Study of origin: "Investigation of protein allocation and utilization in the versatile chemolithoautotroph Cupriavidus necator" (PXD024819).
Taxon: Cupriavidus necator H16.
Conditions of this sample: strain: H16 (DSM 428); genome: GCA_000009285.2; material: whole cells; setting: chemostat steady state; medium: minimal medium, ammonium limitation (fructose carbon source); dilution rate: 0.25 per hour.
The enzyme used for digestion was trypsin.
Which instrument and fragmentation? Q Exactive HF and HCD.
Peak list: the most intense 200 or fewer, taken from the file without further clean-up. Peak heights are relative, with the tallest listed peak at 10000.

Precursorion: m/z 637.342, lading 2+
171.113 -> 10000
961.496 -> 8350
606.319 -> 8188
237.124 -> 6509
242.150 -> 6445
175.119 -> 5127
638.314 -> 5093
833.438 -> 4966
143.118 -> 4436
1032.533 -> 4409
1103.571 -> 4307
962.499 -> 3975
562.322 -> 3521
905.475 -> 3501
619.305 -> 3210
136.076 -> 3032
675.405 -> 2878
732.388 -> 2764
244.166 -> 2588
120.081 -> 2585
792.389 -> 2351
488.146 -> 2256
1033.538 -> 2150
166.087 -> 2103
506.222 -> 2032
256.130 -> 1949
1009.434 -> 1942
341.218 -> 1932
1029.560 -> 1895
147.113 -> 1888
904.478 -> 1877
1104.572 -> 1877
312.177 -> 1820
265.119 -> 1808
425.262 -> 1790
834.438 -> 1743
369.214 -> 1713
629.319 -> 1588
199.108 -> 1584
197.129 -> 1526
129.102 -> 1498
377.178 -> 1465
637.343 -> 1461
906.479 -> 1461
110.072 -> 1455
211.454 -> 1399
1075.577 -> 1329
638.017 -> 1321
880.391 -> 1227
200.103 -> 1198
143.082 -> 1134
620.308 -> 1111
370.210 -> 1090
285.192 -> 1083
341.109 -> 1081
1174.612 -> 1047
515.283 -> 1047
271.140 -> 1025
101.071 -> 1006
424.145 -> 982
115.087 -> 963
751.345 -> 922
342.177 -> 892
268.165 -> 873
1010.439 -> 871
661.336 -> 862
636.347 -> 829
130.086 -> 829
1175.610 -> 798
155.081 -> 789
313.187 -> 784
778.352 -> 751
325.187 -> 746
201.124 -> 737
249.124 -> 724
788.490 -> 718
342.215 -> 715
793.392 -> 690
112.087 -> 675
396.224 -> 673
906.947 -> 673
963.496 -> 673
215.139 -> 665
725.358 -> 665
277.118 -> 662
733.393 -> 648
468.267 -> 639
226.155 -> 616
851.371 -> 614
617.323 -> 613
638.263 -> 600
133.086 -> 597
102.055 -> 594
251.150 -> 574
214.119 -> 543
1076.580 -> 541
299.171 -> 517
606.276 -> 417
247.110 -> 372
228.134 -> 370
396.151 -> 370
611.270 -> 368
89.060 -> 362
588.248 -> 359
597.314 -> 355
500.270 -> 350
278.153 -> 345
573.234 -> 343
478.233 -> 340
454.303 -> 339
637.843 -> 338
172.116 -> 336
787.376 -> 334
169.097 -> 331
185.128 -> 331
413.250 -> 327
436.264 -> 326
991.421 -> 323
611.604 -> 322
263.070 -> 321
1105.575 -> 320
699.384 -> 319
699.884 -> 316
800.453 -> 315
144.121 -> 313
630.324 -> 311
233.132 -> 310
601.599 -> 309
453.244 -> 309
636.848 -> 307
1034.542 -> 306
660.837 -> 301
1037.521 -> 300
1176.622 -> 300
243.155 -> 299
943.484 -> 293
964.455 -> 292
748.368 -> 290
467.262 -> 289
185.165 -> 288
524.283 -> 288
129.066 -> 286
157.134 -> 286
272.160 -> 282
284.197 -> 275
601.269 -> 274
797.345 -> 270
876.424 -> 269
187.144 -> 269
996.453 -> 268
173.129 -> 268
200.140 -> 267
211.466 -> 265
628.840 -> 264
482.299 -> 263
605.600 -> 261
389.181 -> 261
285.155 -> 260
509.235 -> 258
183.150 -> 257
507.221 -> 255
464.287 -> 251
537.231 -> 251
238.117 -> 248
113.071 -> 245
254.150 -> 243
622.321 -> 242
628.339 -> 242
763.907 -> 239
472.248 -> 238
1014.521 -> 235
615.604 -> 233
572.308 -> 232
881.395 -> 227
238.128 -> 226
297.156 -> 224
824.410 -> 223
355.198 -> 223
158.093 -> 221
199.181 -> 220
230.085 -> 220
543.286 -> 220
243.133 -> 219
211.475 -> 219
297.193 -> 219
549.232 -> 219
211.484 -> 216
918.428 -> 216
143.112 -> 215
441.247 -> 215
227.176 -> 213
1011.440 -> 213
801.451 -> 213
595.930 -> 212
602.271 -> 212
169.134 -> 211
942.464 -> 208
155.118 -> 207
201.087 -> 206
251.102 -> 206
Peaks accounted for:
175.12: y1
377.18: y3
506.22: y4
619.31: y5
732.39: y6
833.44: y7
904.48: y8
961.50: y9
1032.53: y10
1103.57: y11
1174.61: y12
171.11: b2
242.15: b3
313.19: b4
370.21: b5
441.25: b6
158.09: y1-17
943.48: y9-18
472.25: y9-18^2+
1014.52: y10-18
543.29: y11-18^2+
524.28: b7-18
143.12: a2
285.19: a4
342.22: a5
413.25: a6
628.34: precursor-18^2+
637.34: precursor^2+
200.10: int(AAG)
214.12: int(AAA)
271.14: int(AAAG)
102.06: imm E
112.09: imm R-17
144.12: a2 M+1
172.12: b2 M+1
243.16: b3 M+1
507.22: y4 M+1
620.31: y5 M+1
628.84: precursor-18^2+ M+1
637.84: precursor^2+ M+1
733.39: y6 M+1
834.44: y7 M+1
962.50: y9 M+1
963.50: y9 M+2
1033.54: y10 M+1
1034.54: y10 M+2
1104.57: y11 M+1
1105.58: y11 M+2
1175.61: y12 M+1
1176.62: y12 M+2
Ranked matches:
#1 VAAAGATLIESDR: 99%
Modified residues: none | Elemental formula: C53H92N16O20 | Intensity explained: 41% | Cleavages seen: 11 of 12 | From protein: Thiamine monophosphate synthase (thiE, Q0KF30) | Measured neutral mass: 1272.669 Da | Order not fixed by the main ion series: S11-D12